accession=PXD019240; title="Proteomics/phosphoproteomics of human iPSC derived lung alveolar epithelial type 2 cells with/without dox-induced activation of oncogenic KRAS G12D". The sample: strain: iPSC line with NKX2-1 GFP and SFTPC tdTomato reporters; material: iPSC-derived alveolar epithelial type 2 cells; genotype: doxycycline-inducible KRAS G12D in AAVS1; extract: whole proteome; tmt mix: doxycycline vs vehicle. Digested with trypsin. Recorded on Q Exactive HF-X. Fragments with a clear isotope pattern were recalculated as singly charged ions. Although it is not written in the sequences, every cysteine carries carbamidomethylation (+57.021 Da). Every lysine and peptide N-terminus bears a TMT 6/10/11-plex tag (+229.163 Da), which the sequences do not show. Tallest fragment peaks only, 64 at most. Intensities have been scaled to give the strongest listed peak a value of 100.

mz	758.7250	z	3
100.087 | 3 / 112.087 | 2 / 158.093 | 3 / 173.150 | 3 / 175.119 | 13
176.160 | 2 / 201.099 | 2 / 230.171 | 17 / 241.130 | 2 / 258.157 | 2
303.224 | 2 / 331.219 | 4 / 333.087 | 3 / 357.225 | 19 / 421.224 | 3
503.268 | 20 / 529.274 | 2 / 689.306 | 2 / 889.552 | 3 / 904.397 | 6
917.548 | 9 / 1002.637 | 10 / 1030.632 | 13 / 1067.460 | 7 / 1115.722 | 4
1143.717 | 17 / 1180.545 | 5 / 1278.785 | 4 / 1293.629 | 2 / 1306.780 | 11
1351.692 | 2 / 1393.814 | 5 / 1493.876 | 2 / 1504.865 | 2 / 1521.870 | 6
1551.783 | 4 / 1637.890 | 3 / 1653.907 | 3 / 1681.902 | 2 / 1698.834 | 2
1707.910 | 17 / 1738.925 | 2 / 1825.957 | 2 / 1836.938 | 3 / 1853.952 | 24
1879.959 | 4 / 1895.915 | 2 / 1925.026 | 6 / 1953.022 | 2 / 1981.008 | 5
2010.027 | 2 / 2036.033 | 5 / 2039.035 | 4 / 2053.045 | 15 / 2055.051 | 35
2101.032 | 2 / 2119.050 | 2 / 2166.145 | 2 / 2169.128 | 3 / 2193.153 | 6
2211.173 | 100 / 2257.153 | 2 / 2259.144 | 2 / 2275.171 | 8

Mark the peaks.
y1 +R	175.119
y3 +VM(ox)	421.224
b1 +T	331.219
b3 +GD	503.268
b5 +GK	917.548
b6 +I	1030.632
b7 +L	1143.717
b8 +Y	1306.780
b9 +S	1393.814
b10 +Q	1521.870
b11 +C	1681.902
b12 +G	1738.925
b13 +D	1853.952
b14 +V	1953.022
y1-NH3	158.093
y2-CH4SO	258.157
y3-CH4SO	357.225
y5-CH4SO	529.274
y6-CH4SO	689.306
y8-CH4SO	904.397
y9-CH4SO	1067.460
y10-CH4SO	1180.545
y11-CH4SO	1293.629
y13-CH4SO	1707.910
y15-CH4SO	1879.959
b13-NH3	1836.938
a1	303.224
a5	889.552
a6	1002.637
a7	1115.722
a8	1278.785
a10	1493.876
a11	1653.907
a13	1825.957
a14	1925.026
int(CGD)	333.087
imm. R-NH3	112.087
cleaved tag	230.171

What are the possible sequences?
TGDGKILYSQCGDVM(ox)R [very strong, 99%]

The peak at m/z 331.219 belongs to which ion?
Peak m/z 331.219 -> b1: the first residue (T), charge 1+.